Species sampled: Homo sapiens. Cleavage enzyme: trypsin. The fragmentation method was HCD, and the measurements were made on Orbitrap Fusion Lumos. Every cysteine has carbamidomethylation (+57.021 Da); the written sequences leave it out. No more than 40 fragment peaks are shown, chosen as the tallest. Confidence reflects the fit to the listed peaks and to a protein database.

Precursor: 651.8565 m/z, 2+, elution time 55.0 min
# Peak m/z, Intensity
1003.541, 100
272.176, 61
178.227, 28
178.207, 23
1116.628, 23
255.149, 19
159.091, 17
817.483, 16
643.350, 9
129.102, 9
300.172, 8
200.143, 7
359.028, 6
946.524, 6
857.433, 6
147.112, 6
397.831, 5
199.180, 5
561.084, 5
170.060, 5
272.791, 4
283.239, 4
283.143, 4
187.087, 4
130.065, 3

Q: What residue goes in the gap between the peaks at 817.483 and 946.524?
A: The gap comes to 129.041. The residue that fits is glutamate (E), residue mass 129.043.

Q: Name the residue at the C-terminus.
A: Lysine [K].

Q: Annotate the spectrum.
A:
y1-H2O 129.102
y1 147.112
imm(W) 159.091
a2 272.176
b2 300.172
parent-NH3++ 643.350
y6 817.483
y7 946.524
y8 1003.541
y9 1116.628

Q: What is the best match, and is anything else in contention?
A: WLGESEK(gg)LVK
Confidence in the match: confident

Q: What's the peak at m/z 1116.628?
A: m/z 1116.628 = y9; the last 9 residues (LGESEKLVK), charge 1+.

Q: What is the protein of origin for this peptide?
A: Vacuolar protein sorting-associated protein 4A (VPS4A, Q9UN37), residues 201 to 210 (not unique: other genes encoding it, 1).

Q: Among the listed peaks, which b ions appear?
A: b2.